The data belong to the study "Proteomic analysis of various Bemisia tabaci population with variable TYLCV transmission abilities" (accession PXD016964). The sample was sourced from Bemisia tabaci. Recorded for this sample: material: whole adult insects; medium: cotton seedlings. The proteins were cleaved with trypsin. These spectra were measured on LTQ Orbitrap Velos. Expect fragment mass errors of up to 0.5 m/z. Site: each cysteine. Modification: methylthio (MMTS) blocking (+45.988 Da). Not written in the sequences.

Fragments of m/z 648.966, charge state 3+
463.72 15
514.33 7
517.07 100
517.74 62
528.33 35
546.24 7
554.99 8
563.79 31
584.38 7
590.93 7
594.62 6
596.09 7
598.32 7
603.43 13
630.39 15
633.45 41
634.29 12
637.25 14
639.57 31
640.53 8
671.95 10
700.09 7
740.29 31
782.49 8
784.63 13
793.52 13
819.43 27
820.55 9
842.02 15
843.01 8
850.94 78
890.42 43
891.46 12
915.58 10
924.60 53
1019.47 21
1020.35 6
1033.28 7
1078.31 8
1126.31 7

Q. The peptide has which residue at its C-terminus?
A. K, lysine.

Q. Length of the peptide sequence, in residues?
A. Residues: 16.

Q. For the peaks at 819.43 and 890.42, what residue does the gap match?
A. The peaks are 70.99 apart, matching alanine (A) with residue mass 71.04.

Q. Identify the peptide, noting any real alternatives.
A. PFDQDHWEAWSNITAK
Posterior probability: 0.99

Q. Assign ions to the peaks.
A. y14 2+ = 850.94, y15 2+ = 924.60, y8 = 890.42, y6 = 633.45, b8 2+ = 528.33, b6 = 740.29, b9 2+ = 563.79, y7 = 819.43, y9 = 1019.47, b7 2+ = 463.72, y14-H2O 2+ = 842.02, y13 2+ = 793.52, y10 2+ = 603.43, y6 isotope = 634.29, y8 isotope = 891.46, y11 2+ = 671.95, y15-H2O 2+ = 915.58, y7 isotope = 820.55, b9 = 1126.31, y5 = 546.24, y9 isotope = 1020.35

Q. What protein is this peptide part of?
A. Enolase (BEMITA_LOCUS13484, A0A7S5HG60), residues 296 to 311.

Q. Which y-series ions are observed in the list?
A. y5, y6, y7, y8, y9, y10, y11, y13, y14 and y15.

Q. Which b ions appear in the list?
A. b6, b7, b8 and b9.

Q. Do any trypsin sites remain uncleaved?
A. No missed sites.